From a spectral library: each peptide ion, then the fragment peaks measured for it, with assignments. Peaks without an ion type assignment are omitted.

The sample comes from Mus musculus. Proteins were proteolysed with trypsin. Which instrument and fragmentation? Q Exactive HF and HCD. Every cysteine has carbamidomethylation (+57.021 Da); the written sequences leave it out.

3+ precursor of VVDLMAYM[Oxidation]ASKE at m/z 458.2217
102.055,5.2 "immonium E"
104.053,20.4 "immonium M"
136.076,100.0 "immonium Y"
148.061,8.8 "y1"
171.149,79.7 "a2"
175.090,6.1 "int(MA-CO)"
198.124,5.5 "int(SK-H2O)"
199.144,21.3 "b2"
201.124,63.3 "int(DL-CO)"
203.085,5.1 "int(MA)"
207.113,5.9 "int(AY-CO)"
215.103,5.4 "int(VD)"
216.134,20.7 "int(SK)"
219.080,8.7 "int(M[Oxidation]A)"
229.118,30.2 "int(DL)"
235.108,3.6 "int(AY)"
245.133,7.1 "int(LM)"
269.161,4.4 "int(ASK-H2O)"
276.155,22.3 "y2"
287.171,5.1 "int(ASK)"
306.111,3.6 "int(M[Oxidation]AS)"
311.107,6.8 "int(YM[Oxidation])"
314.171,30.5 "b3"
316.170,3.8 "int(LMA)"
328.187,11.0 "int(VDL)"
345.178,3.6 "y3-H2O"
360.158,18.1 "int(DLM)"
363.187,18.7 "y3"
372.667,6.8 "y6++"
382.143,6.6 "int(AYM[Oxidation])"
399.259,5.6 "a4"
416.213,4.0 "y4-H2O"
427.255,8.4 "b4"
431.193,16.4 "int(DLMA)"
434.225,38.0 "y4"
517.261,15.8 "y5-CH4SO"
558.298,4.2 "b5"
581.260,30.7 "y5"
629.331,6.3 "b6"
680.327,9.9 "y6-CH4SO"
744.324,17.9 "y6"
751.359,13.4 "y7-CH4SO"
815.361,19.4 "y7"
882.404,10.3 "y8-CH4SO"
946.399,11.8 "y8"
Est. probability: 99%

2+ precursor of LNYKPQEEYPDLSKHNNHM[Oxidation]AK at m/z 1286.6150
228.134,56.4 "b2"
292.166,53.6 "int(YK)"
365.187,9.8 "y3"
391.197,43.2 "b3"
502.253,9.7 "y4"
519.295,8.7 "b4"
647.266,8.3 "int(PQEEY)"
730.330,10.9 "y6"
867.390,16.5 "y7"
873.450,12.6 "b7"
995.472,11.4 "y8"
1002.485,15.4 "b8"
1027.469,27.3 "y17++"
1082.506,8.3 "y9"
1091.524,14.4 "y18++"
1165.548,24.0 "b9"
1195.595,22.5 "y10"
1213.573,11.2 "b20++"
1245.594,10.6 "b10-NH3"
1254.620,100.0 "prec-CH4SO++"
1278.114,40.7 "prec-NH3++"
1377.627,20.6 "b11"
1407.679,39.0 "y12"
1490.699,8.4 "b12"
1570.723,17.0 "y13"
2036.948,7.4 "y17-NH3"
2053.939,57.0 "y17"
Est. probability: 99%

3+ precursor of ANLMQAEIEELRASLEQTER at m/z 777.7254
169.061,20.2 "b2-NH3"
175.119,13.9 "y1"
186.087,100.0 "b2"
200.139,6.0 "int(NL-CO)"
217.137,7.8 "int(LM-CO)"
228.133,3.1 "int(NL)"
245.130,4.3 "int(LM)"
260.106,4.8 "int(MQ)"
271.175,7.4 "a3"
281.161,1.8 "b3-H2O"
282.146,4.0 "b3-NH3"
299.171,61.7 "b3"
329.144,2.1 "int(QAE)"
331.142,2.7 "int(MQA)"
373.190,3.6 "int(LMQ)"
388.182,2.0 "y3-NH3"
405.208,1.8 "y3"
413.185,2.9 "b4-NH3"
430.211,5.1 "b4"
533.268,10.6 "y4"
541.247,2.1 "b5-NH3"
545.285,3.9 "y9++"
558.270,3.1 "b5"
601.828,16.4 "y10++"
662.312,2.9 "y5"
666.349,11.2 "y11++"
730.869,12.5 "y12++"
775.400,1.9 "y6"
787.413,26.8 "y13++"
842.930,5.8 "y14-H2O++"
851.933,32.4 "y14++"
862.419,4.1 "y7"
878.451,2.0 "y15-H2O++"
887.452,76.8 "y15++"
933.460,8.4 "y8"
942.480,22.6 "y16-H2O++"
942.973,46.6 "y16-NH3++"
951.483,85.2 "y16++"
1008.496,2.9 "y17-NH3++"
1017.002,86.5 "y17++"
1072.529,2.9 "y9-NH3"
1073.543,29.2 "y18++"
1185.620,2.6 "y10-NH3"
Est. probability: 99%

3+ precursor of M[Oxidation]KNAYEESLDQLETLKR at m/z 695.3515
158.092,7.5 "y1-NH3"
173.129,8.5 "int(SL-CO)"
175.119,45.1 "y1"
201.124,14.5 "int(SL)"
212.140,27.2 "b2-CH4SO"
244.093,14.3 "int(DQ)"
276.136,24.6 "b2"
293.113,11.4 "int(YE)"
303.214,16.5 "y2"
349.150,7.8 "int(NAY)"
380.239,10.2 "y6++"
390.180,9.2 "b3"
416.299,11.4 "y3"
435.266,14.7 "y7-H2O++"
435.758,19.2 "y7-NH3++"
461.217,12.8 "b4"
476.197,8.6 "b8-H2O++"
501.782,11.7 "y8++"
517.346,46.7 "y4"
558.323,7.7 "y9++"
601.840,12.5 "y10++"
624.279,16.0 "b5"
628.378,8.1 "y5-H2O"
646.390,100.0 "y5"
730.881,8.8 "y12++"
753.323,15.3 "b6"
759.474,69.6 "y6"
812.415,12.3 "y13++"
847.936,11.9 "y14++"
870.514,25.0 "y7-NH3"
882.358,13.0 "b7"
887.536,46.8 "y7"
904.959,23.9 "y15++"
951.385,17.5 "b8-H2O"
969.388,20.7 "b8"
985.541,13.4 "y8-NH3"
1002.560,97.1 "y8"
1115.655,15.9 "y9"
1197.509,9.3 "b10"
1202.680,24.6 "y10"
1331.707,14.0 "y11"
1460.754,11.0 "y12"
Est. probability: 99%

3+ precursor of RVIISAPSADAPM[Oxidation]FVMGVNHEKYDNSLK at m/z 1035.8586
245.095,16.9 "int(PM[Oxidation])"
260.194,9.3 "y2"
347.228,13.9 "y3"
371.156,11.0 "int(PSAD)"
461.272,27.7 "y4"
569.380,8.5 "b5"
589.832,8.4 "b12++"
624.306,8.7 "y10++"
624.808,9.5 "y10++ iso1"
640.415,43.7 "b6"
663.352,12.7 "b13++"
702.356,18.5 "y12++"
739.365,10.9 "y6"
767.872,17.5 "y13++"
867.454,8.8 "y7"
895.542,12.0 "b9"
996.499,11.6 "y8"
1010.566,84.0 "b10"
1014.524,42.3 "prec-CH4SO+++"
1014.857,86.6 "prec-CH4SO+++ iso1"
1029.848,11.0 "prec-H2O+++"
1081.604,100.0 "b11"
1133.556,16.8 "y9"
1230.592,10.6 "y10-NH3"
1247.603,24.7 "y10"
1403.685,31.5 "y12"
1534.730,27.5 "y13"
1633.778,10.7 "y14"
Est. probability: 99%